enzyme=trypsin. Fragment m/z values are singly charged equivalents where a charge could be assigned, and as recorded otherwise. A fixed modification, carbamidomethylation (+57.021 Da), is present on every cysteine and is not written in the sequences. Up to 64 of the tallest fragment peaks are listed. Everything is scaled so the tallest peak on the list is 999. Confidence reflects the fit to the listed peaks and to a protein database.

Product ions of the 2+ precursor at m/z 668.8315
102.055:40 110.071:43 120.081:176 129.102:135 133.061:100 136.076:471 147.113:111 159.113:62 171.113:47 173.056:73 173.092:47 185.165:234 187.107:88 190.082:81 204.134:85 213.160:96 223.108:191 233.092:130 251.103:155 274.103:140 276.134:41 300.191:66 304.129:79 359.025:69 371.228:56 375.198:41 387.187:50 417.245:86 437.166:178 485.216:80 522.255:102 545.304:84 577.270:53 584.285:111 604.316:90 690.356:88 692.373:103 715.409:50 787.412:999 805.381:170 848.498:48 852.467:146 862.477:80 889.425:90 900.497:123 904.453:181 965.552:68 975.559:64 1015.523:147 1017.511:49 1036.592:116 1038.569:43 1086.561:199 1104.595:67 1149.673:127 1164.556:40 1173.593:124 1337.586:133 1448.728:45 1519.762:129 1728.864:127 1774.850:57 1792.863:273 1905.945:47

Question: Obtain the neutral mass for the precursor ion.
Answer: Applying (m/z − 1.00728) × 2 yields 1335.648 Da.

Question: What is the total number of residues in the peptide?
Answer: Number of residues: 12.

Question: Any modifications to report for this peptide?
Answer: No modifications to list.

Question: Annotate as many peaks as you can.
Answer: y1-18 129.102, Y immonium 136.076, y1 147.113, y2-17 187.107, y2 204.134, a2 223.108, b2-18 233.092, b2 251.103, int SAD 274.103, b3-18 304.129, int SADL 387.187, y4 417.245, b4 437.166, int PCIN 485.216, int PCINV 584.285, y6 690.356, y7 787.412, y8 900.497, y9 1015.523, y10 1086.561, y11 1173.593

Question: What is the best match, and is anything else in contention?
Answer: YSADLPCINVGK
Confidence: very strong